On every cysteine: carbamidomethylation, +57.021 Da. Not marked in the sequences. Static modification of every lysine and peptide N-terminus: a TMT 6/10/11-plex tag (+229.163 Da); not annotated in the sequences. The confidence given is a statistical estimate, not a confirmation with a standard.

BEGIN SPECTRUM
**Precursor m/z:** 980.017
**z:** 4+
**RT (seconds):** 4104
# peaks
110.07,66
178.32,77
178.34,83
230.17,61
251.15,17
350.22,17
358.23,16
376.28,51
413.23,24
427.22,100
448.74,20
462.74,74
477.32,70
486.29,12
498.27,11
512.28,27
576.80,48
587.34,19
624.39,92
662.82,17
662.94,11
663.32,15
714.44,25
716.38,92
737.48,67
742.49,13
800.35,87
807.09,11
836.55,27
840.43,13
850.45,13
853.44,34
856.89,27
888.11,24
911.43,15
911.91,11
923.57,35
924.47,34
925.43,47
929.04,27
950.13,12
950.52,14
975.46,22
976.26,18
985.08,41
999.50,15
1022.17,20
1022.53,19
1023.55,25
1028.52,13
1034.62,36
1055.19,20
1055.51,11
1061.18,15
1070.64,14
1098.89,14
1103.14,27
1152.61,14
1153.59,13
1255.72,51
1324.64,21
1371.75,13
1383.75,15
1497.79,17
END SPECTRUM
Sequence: QQTQ[Deamidated]HAVEGDCDIHVLKQDGQFSVLFTK - 98%
Monoisotopic mass: 3916.0398 Da | Matched intensity: 70% | Backbone bonds with an ion: 22 of 27 | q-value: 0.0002 | Protein match: Alpha-2-HS-glycoprotein (AHSG, P12763) | Location: 104-131 | Organism: Bos taurus | Stretches of unproven order: G9-D10, C11-D12, L16-K17, Q18-D19, G20-Q21
Annotated peaks: 376.28 (y1) | 477.32 (y2) | 624.39 (y3) | 737.48 (y4) | 836.55 (y5) | 923.57 (y6) | 1070.64 (y7) | 1255.72 (y9) | 985.08 (y13^2+) | 1034.62 (y14^2+) | 1103.14 (y15^2+) | 358.23 (b1) | 486.29 (b2) | 587.34 (b3) | 716.38 (b4) | 853.44 (b5) | 427.22 (b5^2+) | 924.47 (b6) | 462.74 (b6^2+) | 1023.55 (b7) | 512.28 (b7^2+) | 576.80 (b8^2+) | 1324.64 (b10) | 662.82 (b10^2+) | 800.35 (b12^2+) | 856.89 (b13^2+) | 925.43 (b14^2+) | 807.09 (b17^3+) | 888.11 (b19^3+) | 251.15 (int IH) | 350.22 (int IHV) | 714.44 (int LKQD) | 110.07 (Imm-H) | 230.17 (cleaved tag)

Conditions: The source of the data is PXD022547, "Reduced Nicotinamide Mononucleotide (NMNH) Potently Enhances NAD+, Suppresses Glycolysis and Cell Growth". The origin of the sample is Homo sapiens. Sample details: material: cultured cells. The protease used was trypsin. These are HCD spectra acquired on Orbitrap Fusion Lumos.